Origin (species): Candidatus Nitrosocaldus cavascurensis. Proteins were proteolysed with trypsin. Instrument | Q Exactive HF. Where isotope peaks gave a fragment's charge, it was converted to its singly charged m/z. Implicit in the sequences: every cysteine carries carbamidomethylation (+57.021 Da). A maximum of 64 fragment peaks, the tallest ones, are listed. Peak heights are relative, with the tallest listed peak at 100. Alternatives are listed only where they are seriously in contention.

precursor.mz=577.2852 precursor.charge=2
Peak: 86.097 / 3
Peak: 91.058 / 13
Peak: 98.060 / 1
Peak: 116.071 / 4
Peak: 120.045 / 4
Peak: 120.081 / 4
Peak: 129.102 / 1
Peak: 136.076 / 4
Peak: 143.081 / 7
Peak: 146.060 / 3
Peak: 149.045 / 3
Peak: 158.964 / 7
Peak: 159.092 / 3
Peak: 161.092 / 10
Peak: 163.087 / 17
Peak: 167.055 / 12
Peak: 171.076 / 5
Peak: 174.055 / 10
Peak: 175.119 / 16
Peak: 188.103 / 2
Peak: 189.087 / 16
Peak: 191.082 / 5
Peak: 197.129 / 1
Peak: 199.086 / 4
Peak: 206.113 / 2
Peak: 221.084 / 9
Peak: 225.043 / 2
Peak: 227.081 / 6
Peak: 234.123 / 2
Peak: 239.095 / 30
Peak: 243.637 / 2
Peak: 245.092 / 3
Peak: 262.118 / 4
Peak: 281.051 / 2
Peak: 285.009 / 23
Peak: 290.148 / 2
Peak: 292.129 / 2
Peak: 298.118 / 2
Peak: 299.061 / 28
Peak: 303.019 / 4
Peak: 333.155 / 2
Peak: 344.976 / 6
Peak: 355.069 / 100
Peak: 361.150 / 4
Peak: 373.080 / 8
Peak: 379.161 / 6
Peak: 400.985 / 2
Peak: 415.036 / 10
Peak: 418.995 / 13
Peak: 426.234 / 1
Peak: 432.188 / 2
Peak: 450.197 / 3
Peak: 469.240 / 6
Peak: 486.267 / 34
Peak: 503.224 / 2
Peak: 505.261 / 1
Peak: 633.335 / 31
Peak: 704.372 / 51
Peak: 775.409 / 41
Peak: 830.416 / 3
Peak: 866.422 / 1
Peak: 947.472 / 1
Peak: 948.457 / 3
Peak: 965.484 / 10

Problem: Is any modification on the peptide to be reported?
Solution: Yes, specifically oxidation to kynurenine on W3.

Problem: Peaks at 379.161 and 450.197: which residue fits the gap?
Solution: Observed 71.036, residue mass 71.037, matched to alanine (A).

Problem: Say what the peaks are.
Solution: 704.372 y6; 775.409 y7; 486.267 y4; 633.335 y5; 175.119 y1; 189.087 b2; 965.484 y8; 161.092 a2; 143.081 internal AA; 379.161 b3; 469.240 y4-NH3; 171.076 b2-H2O; 361.150 b3-H2O; 120.081 immonium F; 262.118 internal W(+3.99)A; 450.197 b4; 948.457 y8-NH3; 159.092 immonium W; 292.129 internal TW(+3.99); 333.155 internal W(+3.99)AA; 234.123 internal W(+3.99)A-CO; 290.148 y2; 432.188 b4-H2O; 503.224 b5-H2O; 947.472 y8-H2O; 197.129 internal PV

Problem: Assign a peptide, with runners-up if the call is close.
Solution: STW(+3.99)AAFPVDR
P(correct): 0.90

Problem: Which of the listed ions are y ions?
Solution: y1, y2, y4, y5, y6, y7 and y8.

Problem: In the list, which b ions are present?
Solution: b2, b3 and b4.